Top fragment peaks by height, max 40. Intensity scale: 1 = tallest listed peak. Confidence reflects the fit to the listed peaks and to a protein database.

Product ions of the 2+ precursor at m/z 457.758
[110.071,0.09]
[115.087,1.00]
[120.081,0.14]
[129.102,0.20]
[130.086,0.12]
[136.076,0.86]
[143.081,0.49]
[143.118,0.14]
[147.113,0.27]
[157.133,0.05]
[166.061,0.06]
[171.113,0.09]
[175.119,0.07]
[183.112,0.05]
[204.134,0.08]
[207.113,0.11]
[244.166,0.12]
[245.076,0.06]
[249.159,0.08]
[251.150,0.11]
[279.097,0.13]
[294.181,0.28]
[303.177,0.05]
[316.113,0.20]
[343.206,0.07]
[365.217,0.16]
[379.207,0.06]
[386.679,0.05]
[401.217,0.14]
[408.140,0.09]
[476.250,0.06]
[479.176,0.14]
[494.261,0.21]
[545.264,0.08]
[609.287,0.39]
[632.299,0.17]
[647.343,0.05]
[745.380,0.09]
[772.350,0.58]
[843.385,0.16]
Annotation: [(147.113, "y1"), (401.217, "y6^2+"), (251.150, "b2"), (379.207, "b3"), (129.102, "y1-H2O"), (130.086, "y1-NH3"), (647.343, "y5-NH3"), (110.071, "immonium H"), (120.081, "immonium F")]
Ranking:
* LHQIFEK: toss-up, 55%
Precursor neutral mass: 913.501 Da

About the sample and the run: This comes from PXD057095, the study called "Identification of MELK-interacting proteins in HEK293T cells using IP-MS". Taxonomy: Homo sapiens. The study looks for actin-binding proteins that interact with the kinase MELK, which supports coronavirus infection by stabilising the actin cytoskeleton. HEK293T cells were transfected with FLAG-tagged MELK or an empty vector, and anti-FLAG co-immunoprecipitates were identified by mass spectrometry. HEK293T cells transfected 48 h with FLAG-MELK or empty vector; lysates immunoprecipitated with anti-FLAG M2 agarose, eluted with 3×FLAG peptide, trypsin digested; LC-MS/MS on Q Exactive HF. The sample: strain: HEK293T; material: cell lysate; extract: anti-FLAG immunoprecipitate, 3×FLAG peptide eluate; time: 48 h after transfection. Proteins were subjected to digestion with trypsin. The instrument was Q Exactive HF, and the fragmentation method was HCD.